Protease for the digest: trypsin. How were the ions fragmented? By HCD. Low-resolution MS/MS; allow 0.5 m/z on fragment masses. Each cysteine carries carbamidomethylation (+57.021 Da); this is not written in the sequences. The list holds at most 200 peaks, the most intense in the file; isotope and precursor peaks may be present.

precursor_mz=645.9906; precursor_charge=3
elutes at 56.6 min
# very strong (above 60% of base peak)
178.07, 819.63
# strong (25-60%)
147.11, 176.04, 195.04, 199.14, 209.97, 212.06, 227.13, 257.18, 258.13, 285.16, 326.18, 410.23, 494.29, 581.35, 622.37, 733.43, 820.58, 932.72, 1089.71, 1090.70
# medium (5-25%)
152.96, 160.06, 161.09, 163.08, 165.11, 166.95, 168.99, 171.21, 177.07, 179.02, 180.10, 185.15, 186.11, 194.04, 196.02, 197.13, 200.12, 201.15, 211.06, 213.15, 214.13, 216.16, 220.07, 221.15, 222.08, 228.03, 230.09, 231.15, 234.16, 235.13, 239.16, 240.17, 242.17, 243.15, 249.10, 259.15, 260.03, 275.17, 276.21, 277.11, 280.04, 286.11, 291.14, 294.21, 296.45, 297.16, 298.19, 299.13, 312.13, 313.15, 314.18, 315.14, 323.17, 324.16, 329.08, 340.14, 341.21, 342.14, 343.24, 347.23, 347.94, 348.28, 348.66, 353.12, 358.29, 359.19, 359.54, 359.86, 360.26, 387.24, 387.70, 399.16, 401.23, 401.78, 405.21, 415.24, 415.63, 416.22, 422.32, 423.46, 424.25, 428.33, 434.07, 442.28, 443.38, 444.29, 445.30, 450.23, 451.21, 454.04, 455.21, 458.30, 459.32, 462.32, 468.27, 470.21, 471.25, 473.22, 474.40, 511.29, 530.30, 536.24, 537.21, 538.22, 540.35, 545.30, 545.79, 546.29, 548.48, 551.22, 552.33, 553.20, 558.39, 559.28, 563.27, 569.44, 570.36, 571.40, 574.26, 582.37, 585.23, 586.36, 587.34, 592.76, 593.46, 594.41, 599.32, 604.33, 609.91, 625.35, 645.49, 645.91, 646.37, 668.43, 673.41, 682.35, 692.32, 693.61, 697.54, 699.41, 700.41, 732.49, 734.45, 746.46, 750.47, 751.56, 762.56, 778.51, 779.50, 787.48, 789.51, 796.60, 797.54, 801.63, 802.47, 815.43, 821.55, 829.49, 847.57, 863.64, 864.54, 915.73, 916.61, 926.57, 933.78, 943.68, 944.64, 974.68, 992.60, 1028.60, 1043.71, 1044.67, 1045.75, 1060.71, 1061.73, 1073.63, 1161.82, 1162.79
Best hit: HFGKEFTPELQAEFQK, almost certain
Calculated mass: 1934.9527 Da
Cleavages seen: 12 of 15
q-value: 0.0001
Neutral mass: 1934.950 Da
Fragment matches: 147.11 is y1; 275.17 is y2; 422.32 is y3; 622.37 is y5; 750.47 is y6; 992.60 is y8; 1089.71 is y9; 545.30 is y9++; 285.16 is b2; 470.21 is b4; 599.32 is b5; 746.46 is b6; 1073.63 is b9; 405.21 is y3-NH3; 604.33 is y5-H2O; 324.16 is b3-H2O; 581.35 is b5-H2O; 829.49 is b7-H2O; 314.18 is a3; 257.18 is a2 or y2-H2O; 423.46 is y3 isotope; 582.37 is b5-H2O isotope; 1090.70 is y9 isotope